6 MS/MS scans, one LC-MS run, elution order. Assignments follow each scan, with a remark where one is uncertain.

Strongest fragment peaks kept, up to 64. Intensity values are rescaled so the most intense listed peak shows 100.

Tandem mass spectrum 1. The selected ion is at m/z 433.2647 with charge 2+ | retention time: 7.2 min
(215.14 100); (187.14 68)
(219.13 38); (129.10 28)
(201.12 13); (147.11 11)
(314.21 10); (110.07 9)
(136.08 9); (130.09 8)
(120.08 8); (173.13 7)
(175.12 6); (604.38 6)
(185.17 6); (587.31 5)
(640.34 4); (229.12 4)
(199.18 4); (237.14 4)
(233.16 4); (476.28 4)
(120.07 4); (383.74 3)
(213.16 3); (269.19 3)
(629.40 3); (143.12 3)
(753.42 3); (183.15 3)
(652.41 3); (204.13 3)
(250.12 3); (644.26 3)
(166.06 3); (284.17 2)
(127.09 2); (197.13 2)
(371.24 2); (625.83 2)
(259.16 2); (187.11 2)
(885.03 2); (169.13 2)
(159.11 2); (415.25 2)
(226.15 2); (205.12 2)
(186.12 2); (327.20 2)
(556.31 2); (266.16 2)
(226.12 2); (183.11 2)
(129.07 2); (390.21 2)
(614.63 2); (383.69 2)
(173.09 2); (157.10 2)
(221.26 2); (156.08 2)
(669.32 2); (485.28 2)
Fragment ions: 147.11 y1, 204.13 y2, 629.40 y6, 237.14 b2, 129.10 y1-H2O, 130.09 y1-NH3, 186.12 y2-H2O, 187.11 y2-NH3, 110.07 imm(H)
Top hit: VHVINVGK (prob. 55%)
Observed mass: 864.515 Da

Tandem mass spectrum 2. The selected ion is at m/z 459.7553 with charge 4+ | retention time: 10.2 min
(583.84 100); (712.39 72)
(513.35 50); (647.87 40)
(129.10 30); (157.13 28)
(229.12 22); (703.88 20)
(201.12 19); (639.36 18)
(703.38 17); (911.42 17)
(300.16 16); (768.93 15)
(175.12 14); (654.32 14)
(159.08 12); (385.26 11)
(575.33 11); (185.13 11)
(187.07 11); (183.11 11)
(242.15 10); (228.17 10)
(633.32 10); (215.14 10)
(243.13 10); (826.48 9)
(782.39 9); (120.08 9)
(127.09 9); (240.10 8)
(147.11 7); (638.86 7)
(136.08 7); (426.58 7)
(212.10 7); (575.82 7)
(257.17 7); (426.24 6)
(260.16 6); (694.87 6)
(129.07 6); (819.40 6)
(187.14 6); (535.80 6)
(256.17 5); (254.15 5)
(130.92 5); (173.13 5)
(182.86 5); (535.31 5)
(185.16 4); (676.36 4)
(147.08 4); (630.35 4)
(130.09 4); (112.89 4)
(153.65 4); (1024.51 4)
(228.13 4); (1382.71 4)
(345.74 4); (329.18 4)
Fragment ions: 175.12 y1, 385.26 y3, 513.35 y4, 826.48 y7, 535.31 y9++, 583.84 y10++, 647.87 y11++, 712.39 y12++, 768.93 y13++, 229.12 b2, 300.16 b3, 575.33 y10-NH3++, 638.86 y11-H2O++, 639.36 y11-NH3++, 703.38 y12-H2O++, 703.88 y12-NH3++, 201.12 a2, 157.13 internal-AI-CO, 159.08 internal-DA-CO, 185.13 internal-AI, 187.07 internal-DA, 215.14 internal-IE-CO, 243.13 internal-IE, 654.32 internal-PSRPTD
Top hit: IDAIEQPSRPTDKPLR (prob. 99%)
Bonds covered: 10 of 15
Observed mass: 1834.992 Da

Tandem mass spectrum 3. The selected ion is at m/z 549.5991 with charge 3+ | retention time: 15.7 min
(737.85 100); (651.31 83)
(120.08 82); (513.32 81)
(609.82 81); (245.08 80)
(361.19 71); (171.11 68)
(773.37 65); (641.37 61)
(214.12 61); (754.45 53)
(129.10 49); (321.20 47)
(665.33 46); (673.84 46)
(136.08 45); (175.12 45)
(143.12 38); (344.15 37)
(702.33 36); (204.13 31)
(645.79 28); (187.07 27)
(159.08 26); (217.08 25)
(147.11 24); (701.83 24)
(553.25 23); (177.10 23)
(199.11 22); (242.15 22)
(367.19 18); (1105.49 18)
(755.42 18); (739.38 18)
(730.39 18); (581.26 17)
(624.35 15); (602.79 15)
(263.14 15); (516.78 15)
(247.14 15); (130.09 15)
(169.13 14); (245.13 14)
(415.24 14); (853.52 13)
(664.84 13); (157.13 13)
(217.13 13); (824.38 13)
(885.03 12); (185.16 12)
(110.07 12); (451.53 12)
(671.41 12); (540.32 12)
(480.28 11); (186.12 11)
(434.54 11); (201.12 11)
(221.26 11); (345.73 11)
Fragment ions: 147.11 y1, 204.13 y2, 367.19 y3, 480.28 y4, 824.38 y7, 1105.49 y9, 553.25 y9++, 602.79 y10++, 651.31 y11++, 434.54 y11+++, 701.83 y12++, 245.13 b2, 129.10 y1-H2O, 130.09 y1-NH3, 186.12 y2-H2O, 217.13 a2, 344.15 internal-DDL, 110.07 imm(H), 120.08 imm(F), 136.08 imm(Y), 702.33 y12++ isotope
Top hit: FPTPVSH(cam)NDDLYGK (prob. 70%)
Observed mass: 1645.775 Da

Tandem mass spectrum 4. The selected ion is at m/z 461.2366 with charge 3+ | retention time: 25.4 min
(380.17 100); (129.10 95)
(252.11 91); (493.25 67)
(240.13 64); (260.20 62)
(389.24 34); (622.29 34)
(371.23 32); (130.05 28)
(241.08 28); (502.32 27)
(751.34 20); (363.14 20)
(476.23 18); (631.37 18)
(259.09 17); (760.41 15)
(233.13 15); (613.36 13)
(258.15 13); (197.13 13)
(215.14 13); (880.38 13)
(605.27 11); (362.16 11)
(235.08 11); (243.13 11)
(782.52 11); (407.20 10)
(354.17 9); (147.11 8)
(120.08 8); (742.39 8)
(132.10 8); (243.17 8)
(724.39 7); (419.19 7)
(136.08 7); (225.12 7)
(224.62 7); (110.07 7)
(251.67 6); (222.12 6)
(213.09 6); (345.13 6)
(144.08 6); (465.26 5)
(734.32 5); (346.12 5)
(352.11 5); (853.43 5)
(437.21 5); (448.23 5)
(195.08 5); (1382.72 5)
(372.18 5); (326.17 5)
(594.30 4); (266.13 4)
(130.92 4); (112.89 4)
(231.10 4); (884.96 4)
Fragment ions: 132.10 y1, 260.20 y2, 389.24 y3, 502.32 y4, 251.67 y4++, 631.37 y5, 760.41 y6, 252.11 b2, 380.17 b3, 493.25 b4, 622.29 b5, 751.34 b6, 880.38 b7, 243.17 y2-NH3, 371.23 y3-H2O, 613.36 y5-H2O, 742.39 y6-H2O, 235.08 b2-NH3, 362.16 b3-H2O, 363.14 b3-NH3, 476.23 b4-NH3, 605.27 b5-NH3, 734.32 b6-NH3, 594.30 a5, 215.14 internal-LE-CO, 225.12 internal-LE-H2O, 231.10 internal-EE-CO, 240.13 internal-EK-H2O, 241.08 internal-EE-H2O, 243.13 internal-LE, 258.15 internal-EK, 259.09 internal-EE, 266.13 internal-HQ, 354.17 internal-LEE-H2O, 372.18 internal-LEE, 110.07 imm(H)
Top hit: NHQLEEEIEKL (prob. 99%)
Bonds covered: 9 of 10
Observed mass: 1380.688 Da

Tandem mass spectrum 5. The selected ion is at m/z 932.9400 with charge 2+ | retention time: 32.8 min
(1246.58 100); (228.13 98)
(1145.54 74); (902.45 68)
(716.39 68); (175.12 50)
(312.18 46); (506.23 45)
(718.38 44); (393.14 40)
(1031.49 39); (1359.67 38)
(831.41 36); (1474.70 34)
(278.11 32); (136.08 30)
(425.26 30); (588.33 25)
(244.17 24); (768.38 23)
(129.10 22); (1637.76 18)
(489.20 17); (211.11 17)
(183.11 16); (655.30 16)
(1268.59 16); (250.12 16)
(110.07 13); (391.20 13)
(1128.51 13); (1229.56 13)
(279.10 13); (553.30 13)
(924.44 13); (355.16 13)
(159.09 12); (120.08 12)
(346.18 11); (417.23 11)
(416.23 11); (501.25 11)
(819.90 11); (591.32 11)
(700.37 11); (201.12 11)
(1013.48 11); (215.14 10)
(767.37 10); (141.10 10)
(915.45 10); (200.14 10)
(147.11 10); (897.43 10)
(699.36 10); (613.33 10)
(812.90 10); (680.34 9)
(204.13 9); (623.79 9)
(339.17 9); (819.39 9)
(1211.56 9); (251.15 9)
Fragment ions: 175.12 y1, 312.18 y2, 425.26 y3, 588.33 y4, 716.39 y5, 831.41 y6, 902.45 y7, 1031.49 y8, 1145.54 y9, 1246.58 y10, 623.79 y10++, 1359.67 y11, 680.34 y11++, 1474.70 y12, 1637.76 y13, 819.39 y13++, 228.13 b2, 391.20 b3, 506.23 b4, 699.36 y5-NH3, 1013.48 y8-H2O, 1128.51 y9-NH3, 1229.56 y10-NH3, 211.11 b2-NH3, 489.20 b4-NH3, 200.14 a2, 215.14 internal-LT, 250.12 internal-NY-CO, 251.15 internal-LH, 278.11 internal-NY, 279.10 internal-YD, 393.14 internal-NYD, 110.07 imm(H), 136.08 imm(Y)
Top hit: INYDLTNEADQYLHR (prob. 90%)
Bonds covered: 13 of 14
Observed mass: 1863.865 Da

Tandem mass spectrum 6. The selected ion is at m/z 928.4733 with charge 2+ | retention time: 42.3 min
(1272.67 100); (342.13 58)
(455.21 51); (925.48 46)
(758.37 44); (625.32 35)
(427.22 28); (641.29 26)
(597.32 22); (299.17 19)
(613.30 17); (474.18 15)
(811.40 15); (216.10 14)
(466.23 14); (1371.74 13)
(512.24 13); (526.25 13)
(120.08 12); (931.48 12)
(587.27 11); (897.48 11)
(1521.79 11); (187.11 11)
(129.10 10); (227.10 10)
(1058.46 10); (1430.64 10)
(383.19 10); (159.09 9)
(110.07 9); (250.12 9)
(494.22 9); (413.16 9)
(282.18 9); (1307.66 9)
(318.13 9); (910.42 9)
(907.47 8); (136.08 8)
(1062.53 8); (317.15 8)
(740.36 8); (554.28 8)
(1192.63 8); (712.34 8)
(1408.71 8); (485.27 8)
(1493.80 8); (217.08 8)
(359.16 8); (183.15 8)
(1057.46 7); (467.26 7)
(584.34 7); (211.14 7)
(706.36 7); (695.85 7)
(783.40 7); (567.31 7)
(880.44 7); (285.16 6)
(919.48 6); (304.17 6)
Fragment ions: 931.48 y9, 925.48 b9, 1192.63 b12, 1307.66 b13, 1408.71 b14, 1521.79 b15, 216.10 y2-H2O, 217.08 y2-NH3, 317.15 y3-H2O, 318.13 y3-NH3, 907.47 b9-H2O, 695.85 b14-H2O++, 897.48 a9, 1493.80 a15
Top hit: EGDSRPGLLPGLDTITNT (prob. 90%)
Bonds covered: 5 of 17
Observed mass: 1854.932 Da

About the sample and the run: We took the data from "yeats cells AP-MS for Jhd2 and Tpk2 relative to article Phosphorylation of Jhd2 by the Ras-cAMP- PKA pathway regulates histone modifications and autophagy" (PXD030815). The sample material stems from Saccharomyces cerevisiae. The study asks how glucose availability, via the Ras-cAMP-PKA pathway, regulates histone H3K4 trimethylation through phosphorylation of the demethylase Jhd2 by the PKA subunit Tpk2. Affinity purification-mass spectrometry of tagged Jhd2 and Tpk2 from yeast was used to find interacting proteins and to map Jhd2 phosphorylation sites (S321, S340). Recorded for this sample: material: affinity-purified protein complexes from cell lysate; medium: YPD rich medium; time: grown to OD600 1.0; extract: anti-FLAG or IgG bead affinity purification, on-bead trypsin digest. The enzyme used for digestion was trypsin. Spectra were recorded on Q Exactive HF using HCD fragmentation.